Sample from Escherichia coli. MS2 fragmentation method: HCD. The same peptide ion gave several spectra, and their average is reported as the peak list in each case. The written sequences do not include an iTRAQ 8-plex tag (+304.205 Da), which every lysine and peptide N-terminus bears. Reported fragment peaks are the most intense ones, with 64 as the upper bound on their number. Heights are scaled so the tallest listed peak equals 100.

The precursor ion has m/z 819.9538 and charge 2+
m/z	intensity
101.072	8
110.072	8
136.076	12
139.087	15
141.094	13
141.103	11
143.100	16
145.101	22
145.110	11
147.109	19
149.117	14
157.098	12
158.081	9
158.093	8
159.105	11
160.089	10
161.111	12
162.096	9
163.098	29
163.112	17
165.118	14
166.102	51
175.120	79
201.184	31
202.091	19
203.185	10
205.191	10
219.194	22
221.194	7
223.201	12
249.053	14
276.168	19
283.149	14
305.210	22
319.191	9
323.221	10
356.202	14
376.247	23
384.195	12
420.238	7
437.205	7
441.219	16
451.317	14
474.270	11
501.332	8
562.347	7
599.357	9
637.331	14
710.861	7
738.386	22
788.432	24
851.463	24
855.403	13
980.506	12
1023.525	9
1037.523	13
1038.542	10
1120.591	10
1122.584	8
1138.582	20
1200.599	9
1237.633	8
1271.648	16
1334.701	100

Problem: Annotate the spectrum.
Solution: 175.120 y(1), 474.270 y(4), 637.331 y(5), 738.386 y(6), 851.463 y(7), 980.506 y(8), 1037.523 y(9), 1138.582 y(10), 1237.633 y(11), 501.332 b(2), 788.432 b(5), 158.093 y(1)-NH3, 1120.591 y(10)-H2O, 136.076 Imm-Y, 305.210 tag ion, 1038.542 y(9) M+1

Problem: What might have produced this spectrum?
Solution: PVTGEITYGLER
Assignment confidence: secure, 99%